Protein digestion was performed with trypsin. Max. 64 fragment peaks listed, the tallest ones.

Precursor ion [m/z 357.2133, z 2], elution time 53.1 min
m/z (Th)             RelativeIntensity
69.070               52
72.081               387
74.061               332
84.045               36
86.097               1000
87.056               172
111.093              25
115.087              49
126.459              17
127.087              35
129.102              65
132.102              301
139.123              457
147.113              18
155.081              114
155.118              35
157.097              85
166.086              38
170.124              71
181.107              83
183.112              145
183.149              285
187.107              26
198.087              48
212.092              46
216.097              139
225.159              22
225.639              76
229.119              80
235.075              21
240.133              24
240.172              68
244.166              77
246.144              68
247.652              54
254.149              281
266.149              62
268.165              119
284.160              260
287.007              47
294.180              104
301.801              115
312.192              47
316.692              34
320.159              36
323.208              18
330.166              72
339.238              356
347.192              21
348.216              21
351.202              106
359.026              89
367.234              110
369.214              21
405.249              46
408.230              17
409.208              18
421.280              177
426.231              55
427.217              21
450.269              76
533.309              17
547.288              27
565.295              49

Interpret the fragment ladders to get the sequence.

For precursor m/z 357.2133 and charge 2+: neutral mass 712.412 Da.

y series | from C-terminus | start H2O + H+ (19.018):
y1 132.102: +113.084 = L/I
y2 246.144: +114.042 = N
y3 347.192: +101.048 = T
Spacing between the final y ion and MH+: 366.23 = residues not identified by this step

b ions read from the N-terminal end; the starting point is a proton (1.007):
b? 157.097: +156.090 = a gap consistent with R, or G + V
b? 254.149: +97.052 = P
b? 367.234: +113.085 = L/I
The whole peptide (MH+ - H2O) lies 328.17 above the last b ion, matching residues not identified by this step

Putting the steps together: (156.090 Da)PLTNL. This is not a full sequence. Leu and Ile weigh the same, so both are written L.

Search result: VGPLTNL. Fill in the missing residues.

- VG: calculated 156.090, observed 156.090
Its calculated mass is 712.412 Da, and the precursor gives 712.412.

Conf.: 95%
Ions assigned: y1 +L (132.102), y2 +N (246.144), y3 +T (347.192), b2 +VG (157.097), b3 +P (254.149), b4 +L (367.234), y2-17 (229.119), y3-17 (330.166), b5-18 (450.269), b6-17 (565.295), a2 (129.102), a4 (339.238), int. GPL (268.165), int. PLT-18 (294.180), int. PLT (312.192), int. GPLT (369.214), int. PLTN (426.231), Imm-V (72.081), Imm-T (74.061), Imm-L/I (86.097), Imm-N (87.056)